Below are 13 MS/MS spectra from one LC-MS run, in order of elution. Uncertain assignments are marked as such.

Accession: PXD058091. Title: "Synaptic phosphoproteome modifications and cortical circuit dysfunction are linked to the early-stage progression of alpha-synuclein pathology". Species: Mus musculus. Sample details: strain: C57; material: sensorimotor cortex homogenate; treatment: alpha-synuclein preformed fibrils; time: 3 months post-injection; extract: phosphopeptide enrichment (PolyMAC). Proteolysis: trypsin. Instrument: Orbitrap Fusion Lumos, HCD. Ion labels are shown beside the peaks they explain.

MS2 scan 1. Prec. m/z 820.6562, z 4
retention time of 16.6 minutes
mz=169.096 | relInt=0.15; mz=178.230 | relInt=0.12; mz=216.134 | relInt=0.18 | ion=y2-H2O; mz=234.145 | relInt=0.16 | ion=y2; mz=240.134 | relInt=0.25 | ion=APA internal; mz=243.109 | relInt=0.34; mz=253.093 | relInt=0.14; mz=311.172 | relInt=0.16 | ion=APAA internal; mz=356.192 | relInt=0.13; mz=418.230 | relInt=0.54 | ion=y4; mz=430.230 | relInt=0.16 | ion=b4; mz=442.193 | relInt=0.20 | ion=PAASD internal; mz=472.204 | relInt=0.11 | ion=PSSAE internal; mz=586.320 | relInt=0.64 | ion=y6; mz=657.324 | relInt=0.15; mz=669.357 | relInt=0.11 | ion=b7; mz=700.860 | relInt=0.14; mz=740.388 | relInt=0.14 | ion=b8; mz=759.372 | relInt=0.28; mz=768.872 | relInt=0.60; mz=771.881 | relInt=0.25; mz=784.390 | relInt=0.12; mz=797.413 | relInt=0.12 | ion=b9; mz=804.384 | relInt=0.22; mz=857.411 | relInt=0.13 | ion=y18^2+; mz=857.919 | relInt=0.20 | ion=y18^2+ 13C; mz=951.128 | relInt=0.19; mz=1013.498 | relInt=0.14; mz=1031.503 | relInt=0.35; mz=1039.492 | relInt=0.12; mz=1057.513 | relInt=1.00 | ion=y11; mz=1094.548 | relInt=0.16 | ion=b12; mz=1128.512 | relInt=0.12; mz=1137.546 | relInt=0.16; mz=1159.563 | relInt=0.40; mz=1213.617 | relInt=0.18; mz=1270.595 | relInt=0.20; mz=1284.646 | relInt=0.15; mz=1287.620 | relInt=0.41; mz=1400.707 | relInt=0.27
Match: KTEAPAAAGPEAKSDAAPAASDSKPSSAEPAPSSK, 0.90
PTMs: none | Cleavages seen: 10 of 34

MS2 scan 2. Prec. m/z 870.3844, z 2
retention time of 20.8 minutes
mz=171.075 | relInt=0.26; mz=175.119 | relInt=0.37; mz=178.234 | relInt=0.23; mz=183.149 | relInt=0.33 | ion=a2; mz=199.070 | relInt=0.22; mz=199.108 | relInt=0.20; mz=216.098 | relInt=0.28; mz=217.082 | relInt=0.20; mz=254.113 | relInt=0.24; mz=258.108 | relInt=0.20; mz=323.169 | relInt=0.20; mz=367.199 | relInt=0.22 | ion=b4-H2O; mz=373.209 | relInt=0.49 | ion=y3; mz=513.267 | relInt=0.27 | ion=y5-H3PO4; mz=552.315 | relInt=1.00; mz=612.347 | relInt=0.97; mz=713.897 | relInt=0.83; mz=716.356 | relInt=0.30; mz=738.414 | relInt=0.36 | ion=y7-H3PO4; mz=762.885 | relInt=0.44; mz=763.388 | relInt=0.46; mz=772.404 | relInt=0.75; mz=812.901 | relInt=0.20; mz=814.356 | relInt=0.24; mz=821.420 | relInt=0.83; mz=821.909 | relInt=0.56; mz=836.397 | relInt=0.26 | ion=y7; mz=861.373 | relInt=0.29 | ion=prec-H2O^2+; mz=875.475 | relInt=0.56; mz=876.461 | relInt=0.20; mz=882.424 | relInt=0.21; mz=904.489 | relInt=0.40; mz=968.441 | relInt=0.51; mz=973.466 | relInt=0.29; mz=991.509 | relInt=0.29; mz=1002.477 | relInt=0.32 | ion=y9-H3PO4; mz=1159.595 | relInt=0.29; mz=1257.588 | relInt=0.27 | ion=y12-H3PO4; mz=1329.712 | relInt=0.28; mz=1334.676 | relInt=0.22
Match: LPSSPASPS(+79.97)PKGT(+79.97)PEK, 0.85
PTMs: phosphorylation on S9 and phosphorylation on T13 | Cleavages seen: 2 of 15

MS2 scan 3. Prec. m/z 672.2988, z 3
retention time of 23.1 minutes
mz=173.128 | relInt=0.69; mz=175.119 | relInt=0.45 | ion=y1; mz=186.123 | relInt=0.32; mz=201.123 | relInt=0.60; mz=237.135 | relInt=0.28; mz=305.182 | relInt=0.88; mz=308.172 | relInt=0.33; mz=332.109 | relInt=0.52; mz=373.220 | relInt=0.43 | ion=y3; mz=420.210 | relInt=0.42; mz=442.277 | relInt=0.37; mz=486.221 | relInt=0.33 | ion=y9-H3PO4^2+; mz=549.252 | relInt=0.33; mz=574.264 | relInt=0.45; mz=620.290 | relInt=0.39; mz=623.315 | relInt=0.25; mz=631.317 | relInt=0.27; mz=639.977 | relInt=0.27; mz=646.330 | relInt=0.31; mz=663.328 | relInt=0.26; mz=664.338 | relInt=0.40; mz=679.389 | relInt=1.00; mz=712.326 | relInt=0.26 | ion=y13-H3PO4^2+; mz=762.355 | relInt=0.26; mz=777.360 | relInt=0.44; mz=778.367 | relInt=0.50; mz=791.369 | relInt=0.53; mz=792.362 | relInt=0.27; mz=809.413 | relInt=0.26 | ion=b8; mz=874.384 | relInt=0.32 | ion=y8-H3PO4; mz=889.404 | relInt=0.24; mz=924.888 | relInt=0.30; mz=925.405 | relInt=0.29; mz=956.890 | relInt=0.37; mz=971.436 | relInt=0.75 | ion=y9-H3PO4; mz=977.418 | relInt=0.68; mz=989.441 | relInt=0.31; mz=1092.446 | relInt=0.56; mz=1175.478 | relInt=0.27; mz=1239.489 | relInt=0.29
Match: GLSHVSDLHPNC(+57.02)TGS(+79.97)PTR, 0.75 or GLSHVSDLHPNC(+57.02)T(+79.97)GSPTR, 0.10

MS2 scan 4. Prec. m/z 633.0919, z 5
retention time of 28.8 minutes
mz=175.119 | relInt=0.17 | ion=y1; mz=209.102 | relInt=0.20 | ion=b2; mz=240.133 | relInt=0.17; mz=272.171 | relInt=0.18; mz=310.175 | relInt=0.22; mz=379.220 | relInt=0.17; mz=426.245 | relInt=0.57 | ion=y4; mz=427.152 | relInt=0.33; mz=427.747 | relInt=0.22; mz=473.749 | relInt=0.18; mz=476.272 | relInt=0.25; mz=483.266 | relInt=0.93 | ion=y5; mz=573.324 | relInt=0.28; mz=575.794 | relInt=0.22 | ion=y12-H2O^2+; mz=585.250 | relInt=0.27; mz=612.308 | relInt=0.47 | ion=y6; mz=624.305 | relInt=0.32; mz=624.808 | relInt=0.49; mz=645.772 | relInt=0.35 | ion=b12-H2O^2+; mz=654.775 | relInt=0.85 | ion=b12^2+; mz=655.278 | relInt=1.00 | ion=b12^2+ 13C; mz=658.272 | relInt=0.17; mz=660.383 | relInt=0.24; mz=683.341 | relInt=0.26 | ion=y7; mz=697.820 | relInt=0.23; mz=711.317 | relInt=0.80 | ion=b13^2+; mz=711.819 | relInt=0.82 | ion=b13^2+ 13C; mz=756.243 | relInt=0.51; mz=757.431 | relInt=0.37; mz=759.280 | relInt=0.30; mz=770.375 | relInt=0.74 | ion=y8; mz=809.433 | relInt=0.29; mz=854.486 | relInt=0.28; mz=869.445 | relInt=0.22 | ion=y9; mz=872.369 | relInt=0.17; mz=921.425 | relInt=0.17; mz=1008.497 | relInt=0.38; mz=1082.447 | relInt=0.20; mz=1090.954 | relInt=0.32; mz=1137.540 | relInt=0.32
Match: AHHHTAQHGDSEIPSSGDEGEIVSAEGPPGR, 0.90
PTMs: none | Cleavages seen: 10 of 30

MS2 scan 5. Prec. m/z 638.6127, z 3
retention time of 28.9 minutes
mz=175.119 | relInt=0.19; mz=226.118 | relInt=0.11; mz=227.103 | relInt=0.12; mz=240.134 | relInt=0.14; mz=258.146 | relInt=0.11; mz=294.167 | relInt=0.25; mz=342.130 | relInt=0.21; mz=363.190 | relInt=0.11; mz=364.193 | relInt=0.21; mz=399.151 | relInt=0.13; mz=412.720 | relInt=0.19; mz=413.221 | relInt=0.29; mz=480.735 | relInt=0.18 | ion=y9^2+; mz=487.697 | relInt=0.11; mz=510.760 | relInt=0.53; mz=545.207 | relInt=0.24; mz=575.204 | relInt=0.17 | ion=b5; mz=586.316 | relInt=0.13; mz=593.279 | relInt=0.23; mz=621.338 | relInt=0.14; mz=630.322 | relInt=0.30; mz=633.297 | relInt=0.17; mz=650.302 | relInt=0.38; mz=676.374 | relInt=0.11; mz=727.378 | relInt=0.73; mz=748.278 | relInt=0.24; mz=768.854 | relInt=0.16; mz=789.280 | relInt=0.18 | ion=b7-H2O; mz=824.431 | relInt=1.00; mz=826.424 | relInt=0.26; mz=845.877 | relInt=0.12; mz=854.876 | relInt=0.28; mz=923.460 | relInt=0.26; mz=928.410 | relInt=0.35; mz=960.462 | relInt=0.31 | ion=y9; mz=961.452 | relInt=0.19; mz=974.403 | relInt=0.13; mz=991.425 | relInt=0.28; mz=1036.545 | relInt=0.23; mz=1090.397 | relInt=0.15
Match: HGYGC(+57.02)MTFPDGTKEEGK, 0.60

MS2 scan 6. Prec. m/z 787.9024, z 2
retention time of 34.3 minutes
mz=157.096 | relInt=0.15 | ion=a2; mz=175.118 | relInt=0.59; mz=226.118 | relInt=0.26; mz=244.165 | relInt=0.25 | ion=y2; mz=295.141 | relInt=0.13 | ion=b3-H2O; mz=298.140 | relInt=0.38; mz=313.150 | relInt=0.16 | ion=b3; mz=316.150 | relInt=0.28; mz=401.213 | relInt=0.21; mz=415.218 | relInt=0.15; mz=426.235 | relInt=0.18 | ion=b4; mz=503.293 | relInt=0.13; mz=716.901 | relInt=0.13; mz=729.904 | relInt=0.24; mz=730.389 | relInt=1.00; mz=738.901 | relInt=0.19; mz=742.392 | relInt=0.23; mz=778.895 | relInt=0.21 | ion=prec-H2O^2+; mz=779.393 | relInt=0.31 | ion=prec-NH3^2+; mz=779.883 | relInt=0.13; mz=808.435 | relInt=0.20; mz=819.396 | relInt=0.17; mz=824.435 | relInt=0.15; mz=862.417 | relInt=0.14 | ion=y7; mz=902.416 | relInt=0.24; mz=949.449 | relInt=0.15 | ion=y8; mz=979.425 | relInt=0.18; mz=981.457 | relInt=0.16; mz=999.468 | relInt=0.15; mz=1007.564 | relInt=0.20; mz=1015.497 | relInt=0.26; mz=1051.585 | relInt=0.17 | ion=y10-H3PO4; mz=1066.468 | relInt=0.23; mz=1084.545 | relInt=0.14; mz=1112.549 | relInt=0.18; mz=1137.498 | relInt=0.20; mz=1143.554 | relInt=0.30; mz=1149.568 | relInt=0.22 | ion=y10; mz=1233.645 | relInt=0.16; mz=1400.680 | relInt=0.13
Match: SPQLSLSPRPTS(+79.97)PK, 0.75 or SPQLSLSPRPT(+79.97)SPK, 0.10 or DSIVQLC(+57.02)TTRPER, 0.10
Further peaks fit a co-eluting peptide: MVRPNQDGTLIASC(+57.02)SNDQTVR, charge 3, m/z 788.05; its peaks: y1 175.118 | y4 503.293 | y7 819.396 | y8 979.425 | b9 999.468 | b10 1112.549 | y10 1137.498

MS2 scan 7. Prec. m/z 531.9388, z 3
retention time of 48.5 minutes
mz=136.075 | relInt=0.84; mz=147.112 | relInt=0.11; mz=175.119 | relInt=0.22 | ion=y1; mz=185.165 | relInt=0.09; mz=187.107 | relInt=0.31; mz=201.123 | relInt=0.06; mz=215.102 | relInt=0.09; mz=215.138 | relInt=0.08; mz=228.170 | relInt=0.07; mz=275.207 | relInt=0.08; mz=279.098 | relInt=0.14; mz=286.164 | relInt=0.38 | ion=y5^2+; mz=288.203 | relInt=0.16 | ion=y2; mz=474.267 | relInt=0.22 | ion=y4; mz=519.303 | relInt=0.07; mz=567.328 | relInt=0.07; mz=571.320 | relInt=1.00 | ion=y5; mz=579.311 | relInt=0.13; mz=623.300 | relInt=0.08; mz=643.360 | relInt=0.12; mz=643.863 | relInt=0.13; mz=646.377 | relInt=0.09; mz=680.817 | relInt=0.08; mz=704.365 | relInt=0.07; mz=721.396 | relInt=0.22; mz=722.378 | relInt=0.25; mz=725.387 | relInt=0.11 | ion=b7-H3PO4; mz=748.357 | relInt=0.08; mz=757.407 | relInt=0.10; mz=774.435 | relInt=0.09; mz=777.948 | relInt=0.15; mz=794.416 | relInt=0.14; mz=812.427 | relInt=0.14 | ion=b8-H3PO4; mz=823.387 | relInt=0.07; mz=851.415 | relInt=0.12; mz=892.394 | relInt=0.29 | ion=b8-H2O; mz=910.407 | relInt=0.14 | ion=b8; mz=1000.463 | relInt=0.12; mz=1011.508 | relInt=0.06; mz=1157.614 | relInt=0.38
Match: LLRSS(+79.97)ADSLPGELR, 0.50 or LLRS(+79.97)SADSLPGELR, 0.40
Further peaks fit a co-eluting peptide: VKETTYYDVLGVKPNATQEELKK, charge 5, m/z 531.49; its peaks: y1 147.112 | b2 228.170 | y2 275.207 | y5 646.377 | y6 774.435 | b8 1000.463 | y10 1157.614

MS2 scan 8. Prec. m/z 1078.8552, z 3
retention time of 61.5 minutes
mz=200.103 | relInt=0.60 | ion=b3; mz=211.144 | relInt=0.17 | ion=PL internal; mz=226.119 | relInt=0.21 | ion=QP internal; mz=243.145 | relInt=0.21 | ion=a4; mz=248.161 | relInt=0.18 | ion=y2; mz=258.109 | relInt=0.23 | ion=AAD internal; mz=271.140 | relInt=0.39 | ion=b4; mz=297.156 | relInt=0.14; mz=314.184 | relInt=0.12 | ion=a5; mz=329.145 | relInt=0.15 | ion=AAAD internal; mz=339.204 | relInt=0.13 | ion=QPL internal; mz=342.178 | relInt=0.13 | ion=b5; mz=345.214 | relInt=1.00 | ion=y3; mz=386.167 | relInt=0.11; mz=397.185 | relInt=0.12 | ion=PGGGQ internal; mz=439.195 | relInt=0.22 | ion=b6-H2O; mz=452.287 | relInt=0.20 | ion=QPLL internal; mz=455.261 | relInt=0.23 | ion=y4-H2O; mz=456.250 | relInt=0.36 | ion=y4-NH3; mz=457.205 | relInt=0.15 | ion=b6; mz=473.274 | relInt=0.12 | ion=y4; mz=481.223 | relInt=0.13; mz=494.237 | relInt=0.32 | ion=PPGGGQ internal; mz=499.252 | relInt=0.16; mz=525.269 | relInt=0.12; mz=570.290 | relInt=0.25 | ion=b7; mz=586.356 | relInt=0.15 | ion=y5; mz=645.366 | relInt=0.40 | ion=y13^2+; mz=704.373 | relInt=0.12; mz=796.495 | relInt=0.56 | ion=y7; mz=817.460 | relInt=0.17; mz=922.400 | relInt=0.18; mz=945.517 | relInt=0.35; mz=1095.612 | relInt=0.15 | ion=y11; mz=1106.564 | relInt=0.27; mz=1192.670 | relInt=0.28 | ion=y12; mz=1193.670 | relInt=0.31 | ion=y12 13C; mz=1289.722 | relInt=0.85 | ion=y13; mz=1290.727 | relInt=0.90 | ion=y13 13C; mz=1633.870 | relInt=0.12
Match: GAAAADLLSSS(+79.97)PESQHGGTQPPGGGQPLLQPTK, 0.40 or GAAAADLLSS(+79.97)SPESQHGGTQPPGGGQPLLQPTK, 0.15 or GAAAADLLSSSPES(+79.97)QHGGTQPPGGGQPLLQPTK, 0.15 or GAAAADLLS(+79.97)SSPESQHGGTQPPGGGQPLLQPTK, 0.15

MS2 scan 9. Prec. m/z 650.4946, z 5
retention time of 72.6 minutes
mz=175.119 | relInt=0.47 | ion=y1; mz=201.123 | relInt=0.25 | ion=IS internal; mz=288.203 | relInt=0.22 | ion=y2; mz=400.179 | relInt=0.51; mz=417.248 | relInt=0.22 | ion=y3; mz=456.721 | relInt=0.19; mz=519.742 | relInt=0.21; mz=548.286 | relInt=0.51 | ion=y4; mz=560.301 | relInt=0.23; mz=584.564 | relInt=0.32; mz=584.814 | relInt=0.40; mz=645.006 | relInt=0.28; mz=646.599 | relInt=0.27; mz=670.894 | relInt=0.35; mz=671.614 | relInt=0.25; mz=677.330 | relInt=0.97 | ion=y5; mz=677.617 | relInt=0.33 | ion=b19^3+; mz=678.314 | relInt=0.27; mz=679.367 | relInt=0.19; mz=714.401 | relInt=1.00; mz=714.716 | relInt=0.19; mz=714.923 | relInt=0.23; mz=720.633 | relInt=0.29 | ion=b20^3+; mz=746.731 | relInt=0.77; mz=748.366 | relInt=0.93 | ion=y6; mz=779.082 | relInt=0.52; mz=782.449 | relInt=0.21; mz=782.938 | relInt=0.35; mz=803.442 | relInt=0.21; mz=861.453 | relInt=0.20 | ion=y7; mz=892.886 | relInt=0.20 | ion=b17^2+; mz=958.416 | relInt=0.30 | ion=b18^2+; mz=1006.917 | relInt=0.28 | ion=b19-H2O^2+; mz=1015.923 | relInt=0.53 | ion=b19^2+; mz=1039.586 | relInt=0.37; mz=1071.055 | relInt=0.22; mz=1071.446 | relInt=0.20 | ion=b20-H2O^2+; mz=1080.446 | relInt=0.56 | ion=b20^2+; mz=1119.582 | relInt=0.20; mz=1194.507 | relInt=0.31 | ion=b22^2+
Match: EAGHGSDKEDISRDTEGMDEIDLAEMELR, 0.90
PTMs: none | Cleavages seen: 11 of 28

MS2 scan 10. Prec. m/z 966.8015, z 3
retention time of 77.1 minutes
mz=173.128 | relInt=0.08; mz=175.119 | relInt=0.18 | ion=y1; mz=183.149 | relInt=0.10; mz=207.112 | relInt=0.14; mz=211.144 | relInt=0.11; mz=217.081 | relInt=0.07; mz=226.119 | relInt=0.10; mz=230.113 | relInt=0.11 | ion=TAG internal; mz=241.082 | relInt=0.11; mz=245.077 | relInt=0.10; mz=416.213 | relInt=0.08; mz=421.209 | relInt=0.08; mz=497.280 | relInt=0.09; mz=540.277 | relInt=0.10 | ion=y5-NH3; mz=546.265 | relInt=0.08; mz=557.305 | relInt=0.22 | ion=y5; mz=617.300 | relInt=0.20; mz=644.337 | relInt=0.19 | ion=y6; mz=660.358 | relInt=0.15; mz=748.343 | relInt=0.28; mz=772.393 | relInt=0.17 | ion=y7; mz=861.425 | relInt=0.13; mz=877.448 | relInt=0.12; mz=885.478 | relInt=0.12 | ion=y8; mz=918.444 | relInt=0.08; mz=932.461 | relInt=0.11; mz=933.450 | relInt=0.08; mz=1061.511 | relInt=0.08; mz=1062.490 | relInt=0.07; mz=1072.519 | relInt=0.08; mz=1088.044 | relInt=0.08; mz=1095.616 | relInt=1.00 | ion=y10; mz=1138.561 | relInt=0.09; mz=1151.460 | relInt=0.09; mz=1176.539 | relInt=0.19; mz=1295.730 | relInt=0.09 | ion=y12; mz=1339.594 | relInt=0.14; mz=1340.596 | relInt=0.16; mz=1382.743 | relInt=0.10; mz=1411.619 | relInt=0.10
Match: NSQPHS(+79.97)PTSSLTAGASSLPLLQSPPSTR, 0.50 or NS(+79.97)QPHSPTSSLTAGASSLPLLQSPPSTR, 0.10 or NSQPHSPTS(+79.97)SLTAGASSLPLLQSPPSTR, 0.05 or NSQPHSPTSS(+79.97)LTAGASSLPLLQSPPSTR, 0.05

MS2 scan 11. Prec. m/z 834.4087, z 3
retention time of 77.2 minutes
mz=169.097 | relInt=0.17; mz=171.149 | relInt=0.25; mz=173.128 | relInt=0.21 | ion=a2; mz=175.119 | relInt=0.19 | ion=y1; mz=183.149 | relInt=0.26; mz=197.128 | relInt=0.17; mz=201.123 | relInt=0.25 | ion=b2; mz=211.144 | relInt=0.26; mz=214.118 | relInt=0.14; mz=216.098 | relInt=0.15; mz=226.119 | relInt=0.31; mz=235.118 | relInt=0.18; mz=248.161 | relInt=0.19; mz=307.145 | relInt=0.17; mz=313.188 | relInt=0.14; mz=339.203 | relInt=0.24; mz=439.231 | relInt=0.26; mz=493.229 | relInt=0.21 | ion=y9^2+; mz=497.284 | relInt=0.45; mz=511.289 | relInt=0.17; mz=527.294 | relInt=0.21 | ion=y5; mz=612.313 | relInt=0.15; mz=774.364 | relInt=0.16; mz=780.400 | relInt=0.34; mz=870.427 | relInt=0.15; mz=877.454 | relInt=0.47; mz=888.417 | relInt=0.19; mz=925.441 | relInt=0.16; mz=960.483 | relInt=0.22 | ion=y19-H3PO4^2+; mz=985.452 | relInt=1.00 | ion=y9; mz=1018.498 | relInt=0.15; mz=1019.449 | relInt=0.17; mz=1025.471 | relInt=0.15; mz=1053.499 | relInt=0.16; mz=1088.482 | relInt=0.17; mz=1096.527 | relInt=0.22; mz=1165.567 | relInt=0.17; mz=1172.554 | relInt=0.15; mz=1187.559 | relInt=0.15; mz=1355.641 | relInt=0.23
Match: SLVSPIPS(+79.97)PTGTISVPNSC(+57.02)PASPR, 0.35 or SLVSPIPSPTGTIS(+79.97)VPNSC(+57.02)PASPR, 0.20 or SLVS(+79.97)PIPSPTGTISVPNSC(+57.02)PASPR, 0.15 or SLVSPIPSPTGT(+79.97)ISVPNSC(+57.02)PASPR, 0.10

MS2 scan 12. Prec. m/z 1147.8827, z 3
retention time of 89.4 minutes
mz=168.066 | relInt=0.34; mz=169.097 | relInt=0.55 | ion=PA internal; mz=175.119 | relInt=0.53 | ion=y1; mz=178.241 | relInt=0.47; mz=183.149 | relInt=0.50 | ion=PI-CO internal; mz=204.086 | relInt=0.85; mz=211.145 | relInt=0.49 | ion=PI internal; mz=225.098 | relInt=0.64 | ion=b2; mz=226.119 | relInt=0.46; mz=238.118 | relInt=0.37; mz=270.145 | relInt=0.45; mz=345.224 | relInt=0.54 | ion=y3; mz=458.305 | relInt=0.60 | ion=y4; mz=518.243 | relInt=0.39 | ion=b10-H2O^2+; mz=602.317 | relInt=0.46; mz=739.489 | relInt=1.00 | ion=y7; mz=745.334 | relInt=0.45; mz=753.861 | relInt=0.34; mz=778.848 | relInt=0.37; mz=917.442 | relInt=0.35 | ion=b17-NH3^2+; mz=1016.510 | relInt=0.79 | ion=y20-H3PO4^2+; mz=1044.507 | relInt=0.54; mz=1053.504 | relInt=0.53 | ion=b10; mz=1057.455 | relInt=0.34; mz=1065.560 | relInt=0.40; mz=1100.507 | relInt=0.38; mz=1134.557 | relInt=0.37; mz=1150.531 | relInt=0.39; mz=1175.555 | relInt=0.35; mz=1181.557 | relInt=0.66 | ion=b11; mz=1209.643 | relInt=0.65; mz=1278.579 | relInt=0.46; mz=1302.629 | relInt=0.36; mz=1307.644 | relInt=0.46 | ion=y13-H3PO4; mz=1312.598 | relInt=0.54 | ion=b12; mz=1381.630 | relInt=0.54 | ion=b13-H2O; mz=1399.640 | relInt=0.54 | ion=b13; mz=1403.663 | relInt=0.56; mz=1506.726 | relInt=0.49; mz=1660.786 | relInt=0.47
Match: SHPSLSTTNQQMSPIIQSVGSTS(+79.97)SS(+79.97)PALLGIR, 0.20 or SHPSLSTTNQQMSPIIQSVGS(+79.97)TSSS(+79.97)PALLGIR, 0.15 or SHPSLSTTNQQMSPIIQSVGST(+79.97)SSS(+79.97)PALLGIR, 0.15 or SHPSLSTTNQQMSPIIQSVGSTSS(+79.97)S(+79.97)PALLGIR, 0.15

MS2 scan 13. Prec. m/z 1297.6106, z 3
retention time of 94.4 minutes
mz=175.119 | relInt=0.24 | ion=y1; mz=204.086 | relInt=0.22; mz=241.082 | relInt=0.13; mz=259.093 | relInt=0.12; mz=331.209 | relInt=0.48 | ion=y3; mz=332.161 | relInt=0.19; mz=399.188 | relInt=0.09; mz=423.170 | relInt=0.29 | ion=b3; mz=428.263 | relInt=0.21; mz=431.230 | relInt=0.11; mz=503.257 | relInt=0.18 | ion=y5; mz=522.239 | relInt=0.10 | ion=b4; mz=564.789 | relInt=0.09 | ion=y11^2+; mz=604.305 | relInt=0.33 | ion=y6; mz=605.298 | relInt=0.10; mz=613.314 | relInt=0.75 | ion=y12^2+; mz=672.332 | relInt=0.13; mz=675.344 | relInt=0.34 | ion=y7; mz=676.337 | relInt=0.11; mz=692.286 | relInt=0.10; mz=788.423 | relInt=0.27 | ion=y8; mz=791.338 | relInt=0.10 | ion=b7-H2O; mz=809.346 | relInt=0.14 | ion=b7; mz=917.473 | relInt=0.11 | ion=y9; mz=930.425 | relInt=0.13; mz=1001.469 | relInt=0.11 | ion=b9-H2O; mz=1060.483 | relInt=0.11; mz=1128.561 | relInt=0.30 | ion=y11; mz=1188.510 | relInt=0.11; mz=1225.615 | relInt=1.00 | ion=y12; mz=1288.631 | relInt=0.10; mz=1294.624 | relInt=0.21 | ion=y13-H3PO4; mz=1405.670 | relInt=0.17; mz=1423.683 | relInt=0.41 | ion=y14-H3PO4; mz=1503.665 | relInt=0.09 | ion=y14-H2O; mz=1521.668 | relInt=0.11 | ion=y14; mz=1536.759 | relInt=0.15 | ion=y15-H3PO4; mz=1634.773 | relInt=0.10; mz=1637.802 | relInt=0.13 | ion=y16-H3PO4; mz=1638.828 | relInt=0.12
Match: VYC(+57.02)VEGTPINFSTATSLSDLTIES(+79.97)PPNELATGDGVR, 0.90
PTMs: carbamidomethylation on C3 and phosphorylation on S24 | Cleavages seen: 13 of 35